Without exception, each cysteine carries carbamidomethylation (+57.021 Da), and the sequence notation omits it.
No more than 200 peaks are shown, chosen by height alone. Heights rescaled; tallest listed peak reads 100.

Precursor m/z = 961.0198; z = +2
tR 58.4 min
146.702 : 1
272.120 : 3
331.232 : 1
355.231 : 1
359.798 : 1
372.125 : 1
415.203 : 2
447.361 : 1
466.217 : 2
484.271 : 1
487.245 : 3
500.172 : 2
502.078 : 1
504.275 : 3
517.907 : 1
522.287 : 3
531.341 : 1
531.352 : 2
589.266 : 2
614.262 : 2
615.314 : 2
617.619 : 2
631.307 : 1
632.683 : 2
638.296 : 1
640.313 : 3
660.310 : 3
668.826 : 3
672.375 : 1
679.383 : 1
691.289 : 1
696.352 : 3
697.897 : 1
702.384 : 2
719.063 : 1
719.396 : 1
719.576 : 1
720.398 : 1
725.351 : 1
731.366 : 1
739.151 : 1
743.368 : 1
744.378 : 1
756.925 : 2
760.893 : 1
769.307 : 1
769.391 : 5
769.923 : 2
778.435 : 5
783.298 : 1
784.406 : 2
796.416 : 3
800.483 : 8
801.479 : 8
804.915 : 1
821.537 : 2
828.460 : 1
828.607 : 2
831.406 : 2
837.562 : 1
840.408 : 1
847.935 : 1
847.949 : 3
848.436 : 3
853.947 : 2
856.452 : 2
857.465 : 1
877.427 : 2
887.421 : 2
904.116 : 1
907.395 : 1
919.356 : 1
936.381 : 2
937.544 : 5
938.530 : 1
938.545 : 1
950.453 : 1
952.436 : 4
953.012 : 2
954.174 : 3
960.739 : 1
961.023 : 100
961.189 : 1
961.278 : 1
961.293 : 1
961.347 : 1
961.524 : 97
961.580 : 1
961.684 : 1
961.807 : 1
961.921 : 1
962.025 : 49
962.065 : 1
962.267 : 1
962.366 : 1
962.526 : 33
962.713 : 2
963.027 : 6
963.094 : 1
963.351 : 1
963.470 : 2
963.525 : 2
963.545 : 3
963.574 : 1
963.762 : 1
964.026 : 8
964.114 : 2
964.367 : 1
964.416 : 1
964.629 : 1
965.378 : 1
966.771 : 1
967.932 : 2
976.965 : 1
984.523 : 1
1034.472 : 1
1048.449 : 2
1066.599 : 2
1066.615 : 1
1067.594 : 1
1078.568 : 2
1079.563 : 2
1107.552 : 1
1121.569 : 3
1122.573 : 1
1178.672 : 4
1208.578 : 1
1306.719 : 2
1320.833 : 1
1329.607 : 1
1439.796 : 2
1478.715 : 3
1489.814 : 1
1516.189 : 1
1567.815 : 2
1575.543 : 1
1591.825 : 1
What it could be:
- LLQEMQIQHPTASLIAK (99%)
Modified residues: none
Monoisotopic mass: 1920.0503 Da
Intensity explained: 29%
Cleavages seen: 10 of 16
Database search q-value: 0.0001
Neutral mass: 1920.025 Da
Cleavage: one end was not made by the enzyme
Annotated peaks:
y3: 331.23
b3: 355.23
b4: 484.27
y5: 531.35
b5: 615.31
y13²⁺: 719.40
b6-H2O: 725.35
b6: 743.37
b6+i: 744.38
y8: 800.48
y8+i: 801.48
a7: 828.46
y15²⁺: 847.95
b7: 856.45
y9: 937.54
y9+i: 938.55
p²⁺: 961.02
b8: 984.52
b9: 1121.57
b9+i: 1122.57
y11: 1178.67
y12: 1306.72

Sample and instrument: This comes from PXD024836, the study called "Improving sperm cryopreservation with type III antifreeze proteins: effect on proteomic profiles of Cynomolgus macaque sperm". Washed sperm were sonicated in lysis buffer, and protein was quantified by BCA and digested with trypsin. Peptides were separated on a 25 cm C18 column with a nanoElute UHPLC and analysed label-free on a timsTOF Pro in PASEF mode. Recorded for this sample: organism: Macaca fascicularis; material: sperm. Proteins were digested with trypsin. The spectra were recorded on timsTOF Pro.